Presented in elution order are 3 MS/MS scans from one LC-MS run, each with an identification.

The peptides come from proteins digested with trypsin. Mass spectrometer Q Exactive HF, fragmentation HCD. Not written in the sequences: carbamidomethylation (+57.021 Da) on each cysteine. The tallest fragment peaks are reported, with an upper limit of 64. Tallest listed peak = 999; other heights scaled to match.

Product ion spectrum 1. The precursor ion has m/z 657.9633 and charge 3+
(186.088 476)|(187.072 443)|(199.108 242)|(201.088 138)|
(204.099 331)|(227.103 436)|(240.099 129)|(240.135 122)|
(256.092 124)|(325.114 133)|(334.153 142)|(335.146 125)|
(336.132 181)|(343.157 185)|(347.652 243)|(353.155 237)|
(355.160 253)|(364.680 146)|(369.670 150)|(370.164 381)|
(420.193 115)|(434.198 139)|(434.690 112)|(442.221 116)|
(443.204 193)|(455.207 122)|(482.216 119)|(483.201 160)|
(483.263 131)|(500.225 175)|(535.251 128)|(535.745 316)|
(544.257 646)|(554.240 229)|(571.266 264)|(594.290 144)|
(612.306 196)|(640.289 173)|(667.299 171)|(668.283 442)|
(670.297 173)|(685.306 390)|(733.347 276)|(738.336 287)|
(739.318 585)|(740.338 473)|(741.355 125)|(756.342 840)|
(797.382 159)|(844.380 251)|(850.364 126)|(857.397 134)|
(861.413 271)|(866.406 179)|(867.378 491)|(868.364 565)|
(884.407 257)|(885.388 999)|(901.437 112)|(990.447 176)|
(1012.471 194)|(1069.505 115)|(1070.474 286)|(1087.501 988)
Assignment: QSHFANAEPEQKEQGSQG
How sure: 0.99
Mass error: -1.9 ppm
Backbone bonds with an ion: 10 of 17
Observed mass: 1970.868 Da
Marked peaks: 186.088 = y2-H2O | 187.072 = y2-NH3 | 199.108 = int(EP-CO) | 201.088 = int(AE) | 204.099 = y2 | 227.103 = int(EP) | 334.153 = b6-H2O^2+ | 335.146 = b3-H2O | 336.132 = b3-NH3 | 343.157 = b6^2+ | 353.155 = b3 | 355.160 = int(PEQ) | 369.670 = b7-H2O^2+ | 370.164 = b7-NH3^2+ | 434.198 = b8-H2O^2+ | 434.690 = b8-NH3^2+ | 443.204 = b8^2+ | 482.216 = b4-H2O | 483.201 = b4-NH3 | 500.225 = b4 | 535.251 = y10-H2O^2+ | 535.745 = y10-NH3^2+ | 544.257 = y10^2+ | 554.240 = b5-NH3 | 571.266 = b5 | 667.299 = b6-H2O | 668.283 = b6-NH3 | 685.306 = b6 | 733.347 = y7 | 738.336 = b7-H2O | 739.318 = b7-NH3 | 740.338 = b13-NH3^2+ | 756.342 = b7 | 844.380 = y8-NH3 | 857.397 = a8 | 861.413 = y8 | 867.378 = b8-H2O | 868.364 = b8-NH3 | 885.388 = b8 | 990.447 = y9 | 1069.505 = y10-H2O | 1070.474 = y10-NH3 | 1087.501 = y10

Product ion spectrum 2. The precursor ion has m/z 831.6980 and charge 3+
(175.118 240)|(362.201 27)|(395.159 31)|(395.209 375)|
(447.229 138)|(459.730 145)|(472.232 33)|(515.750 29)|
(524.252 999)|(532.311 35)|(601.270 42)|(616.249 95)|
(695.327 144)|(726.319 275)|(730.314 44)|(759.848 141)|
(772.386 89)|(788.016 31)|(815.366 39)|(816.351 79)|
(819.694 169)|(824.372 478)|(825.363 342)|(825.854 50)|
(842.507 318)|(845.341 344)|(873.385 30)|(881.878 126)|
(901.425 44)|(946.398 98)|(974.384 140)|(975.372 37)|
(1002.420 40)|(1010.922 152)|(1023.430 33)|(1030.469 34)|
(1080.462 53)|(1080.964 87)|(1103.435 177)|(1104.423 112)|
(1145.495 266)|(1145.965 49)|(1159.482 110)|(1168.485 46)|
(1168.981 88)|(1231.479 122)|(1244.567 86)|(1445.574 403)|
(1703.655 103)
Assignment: WEREEDEEQVDEEWRGSQR as its M+1 isotope
How sure: 0.99
Backbone bonds with an ion: 13 of 18
Observed mass: 2492.072 Da (M+1 peak)
Marked peaks: 175.118 = y1 | 395.209 = y6^2+ | 447.229 = y4 | 459.730 = y7^2+ | 472.232 = b3 | 524.252 = y8^2+ | 601.270 = b4 | 616.249 = b9^2+ | 695.327 = y11^2+ | 726.319 = y17^3+ | 730.314 = b5 | 759.848 = y12^2+ | 772.386 = y6-NH3 | 815.366 = y13-H2O^2+ | 824.372 = y13^2+ | 825.363 = prec-H2O^3+ | 845.341 = b6 | 881.878 = y14^2+ | 901.425 = y7-NH3 | 946.398 = y15^2+ | 974.384 = b7 | 1002.420 = y16-NH3^2+ | 1010.922 = y16^2+ | 1023.430 = b15^2+ | 1030.469 = y8-NH3 | 1080.462 = y17-NH3^2+ | 1080.964 = y17-NH3^2+ 13C | 1103.435 = b8 | 1145.495 = y9-NH3 | 1159.482 = b18^2+ | 1231.479 = b9 | 1244.567 = y10-NH3 | 1445.574 = b11 | 1703.655 = b13

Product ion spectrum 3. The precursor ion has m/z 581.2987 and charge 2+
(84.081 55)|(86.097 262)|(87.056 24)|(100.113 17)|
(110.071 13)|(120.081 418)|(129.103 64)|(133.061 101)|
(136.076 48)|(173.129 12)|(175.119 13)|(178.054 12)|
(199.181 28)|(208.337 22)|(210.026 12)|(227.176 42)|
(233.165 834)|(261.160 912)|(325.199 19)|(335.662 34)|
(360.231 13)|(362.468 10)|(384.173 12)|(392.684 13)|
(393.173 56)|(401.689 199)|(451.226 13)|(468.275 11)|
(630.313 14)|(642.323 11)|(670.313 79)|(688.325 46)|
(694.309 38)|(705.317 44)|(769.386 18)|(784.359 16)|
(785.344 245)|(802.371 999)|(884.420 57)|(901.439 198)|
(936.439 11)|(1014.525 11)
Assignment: FLVPARESEN
How sure: 0.99
Mass error: +0.2 ppm
Backbone bonds with an ion: 5 of 9
Observed mass: 1160.583 Da
Marked peaks: 86.097 = Imm-L/I | 87.056 = Imm-N | 120.081 = Imm-F | 133.061 = y1 | 233.165 = a2 | 261.160 = b2 | 325.199 = int(PAR) | 360.231 = b3 | 392.684 = y7-H2O^2+ | 393.173 = y7-NH3^2+ | 401.689 = y7^2+ | 451.226 = y8^2+ | 670.313 = int(PARESE) | 705.317 = y6 | 784.359 = y7-H2O | 785.344 = y7-NH3 | 802.371 = y7 | 884.420 = y8-NH3 | 901.439 = y8 | 1014.525 = y9